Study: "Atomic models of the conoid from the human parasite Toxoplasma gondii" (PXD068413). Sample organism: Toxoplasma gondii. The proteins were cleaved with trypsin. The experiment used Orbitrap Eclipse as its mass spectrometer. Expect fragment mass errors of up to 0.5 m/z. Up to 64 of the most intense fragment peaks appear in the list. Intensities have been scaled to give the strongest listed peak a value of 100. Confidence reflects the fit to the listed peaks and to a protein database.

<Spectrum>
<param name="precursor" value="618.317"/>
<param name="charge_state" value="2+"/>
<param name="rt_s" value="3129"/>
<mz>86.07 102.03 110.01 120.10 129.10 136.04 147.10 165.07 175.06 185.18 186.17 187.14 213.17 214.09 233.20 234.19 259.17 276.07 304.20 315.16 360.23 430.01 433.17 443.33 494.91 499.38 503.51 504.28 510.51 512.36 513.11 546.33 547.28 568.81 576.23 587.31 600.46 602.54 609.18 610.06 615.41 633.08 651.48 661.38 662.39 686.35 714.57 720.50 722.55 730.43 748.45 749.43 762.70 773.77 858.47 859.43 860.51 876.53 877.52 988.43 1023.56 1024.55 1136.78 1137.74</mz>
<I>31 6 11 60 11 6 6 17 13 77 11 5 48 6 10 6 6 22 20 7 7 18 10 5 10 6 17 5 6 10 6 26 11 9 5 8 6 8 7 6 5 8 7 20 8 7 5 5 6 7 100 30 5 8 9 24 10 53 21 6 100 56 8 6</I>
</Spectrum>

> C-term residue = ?
Arginine (R).

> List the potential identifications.
VLFQSDLEER (prob. 0.99)

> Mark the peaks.
175.06 is y1 +R, 304.20 is y2 +E, 433.17 is y3 +E, 546.33 is y4 +L, 661.38 is y5 +D, 748.45 is y6 +S, 876.53 is y7 +Q, 1023.56 is y8 +F, 512.36 is y8^2+, 568.81 is y9^2+ +L, 213.17 is b2 +VL, 360.23 is b3 +F, 730.43 is y6-18, 858.47 is y7-18, 859.43 is y7-17, 503.51 is y8-18^2+, 185.18 is a2, 86.07 is Imm-L/I, 120.10 is Imm-F, 547.28 is y4 isotope, 662.39 is y5 isotope, 749.43 is y6 isotope, 860.51 is y7-17 isotope, 877.52 is y7 isotope, 1024.55 is y8 isotope

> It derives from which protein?
Uncharacterized protein (TGME49_206710, S8F8M9), residues 443 to 452.